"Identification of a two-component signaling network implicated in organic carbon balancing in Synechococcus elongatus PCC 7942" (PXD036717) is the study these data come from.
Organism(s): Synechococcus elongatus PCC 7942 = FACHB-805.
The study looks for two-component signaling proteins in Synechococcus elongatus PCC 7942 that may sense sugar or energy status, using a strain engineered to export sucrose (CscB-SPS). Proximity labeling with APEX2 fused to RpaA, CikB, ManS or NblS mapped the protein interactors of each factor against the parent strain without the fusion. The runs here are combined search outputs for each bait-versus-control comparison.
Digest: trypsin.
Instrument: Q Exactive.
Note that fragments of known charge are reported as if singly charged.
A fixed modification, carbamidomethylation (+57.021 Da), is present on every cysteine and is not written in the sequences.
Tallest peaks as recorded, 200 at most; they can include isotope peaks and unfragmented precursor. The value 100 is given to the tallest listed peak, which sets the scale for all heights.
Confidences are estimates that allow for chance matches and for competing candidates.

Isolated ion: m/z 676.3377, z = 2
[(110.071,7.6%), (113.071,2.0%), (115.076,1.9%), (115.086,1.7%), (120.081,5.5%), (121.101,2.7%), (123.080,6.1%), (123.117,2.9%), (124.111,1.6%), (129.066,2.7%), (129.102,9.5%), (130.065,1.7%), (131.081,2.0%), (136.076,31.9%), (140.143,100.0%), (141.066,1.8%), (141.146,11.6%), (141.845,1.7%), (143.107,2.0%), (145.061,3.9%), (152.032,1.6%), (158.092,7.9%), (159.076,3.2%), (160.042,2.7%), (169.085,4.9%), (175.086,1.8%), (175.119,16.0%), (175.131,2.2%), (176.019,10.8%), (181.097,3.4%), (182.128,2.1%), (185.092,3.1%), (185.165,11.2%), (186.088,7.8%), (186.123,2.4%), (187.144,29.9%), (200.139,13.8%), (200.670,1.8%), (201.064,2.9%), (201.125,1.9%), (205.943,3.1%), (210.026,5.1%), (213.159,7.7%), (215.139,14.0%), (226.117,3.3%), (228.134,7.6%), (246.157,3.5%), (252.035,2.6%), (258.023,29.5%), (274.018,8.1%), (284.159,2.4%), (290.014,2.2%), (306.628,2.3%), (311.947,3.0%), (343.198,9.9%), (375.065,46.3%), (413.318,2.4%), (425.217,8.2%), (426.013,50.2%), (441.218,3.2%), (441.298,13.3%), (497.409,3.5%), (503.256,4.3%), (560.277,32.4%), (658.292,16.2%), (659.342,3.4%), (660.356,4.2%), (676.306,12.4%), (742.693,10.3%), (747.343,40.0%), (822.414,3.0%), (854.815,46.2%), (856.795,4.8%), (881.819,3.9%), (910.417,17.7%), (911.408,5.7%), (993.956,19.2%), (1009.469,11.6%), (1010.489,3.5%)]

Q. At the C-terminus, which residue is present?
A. Arginine (R).

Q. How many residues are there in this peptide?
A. The peptide is 11 residues long.

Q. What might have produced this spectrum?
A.
- TLQVYPENMTR | 0.98

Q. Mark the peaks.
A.
747.34	y(6)
136.08	Imm-Y
187.14	a(2)
910.42	y(7)
175.12	y(1)
215.14	b(2)
1009.47	y(8)
343.20	b(3)
158.09	y(1)-17

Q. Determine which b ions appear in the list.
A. b2 and b3.

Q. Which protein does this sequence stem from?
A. Adenylosuccinate lyase (Synpcc7942_0315, Q31RH2), residues 333 to 343; it is shared, with other genes numbering 2.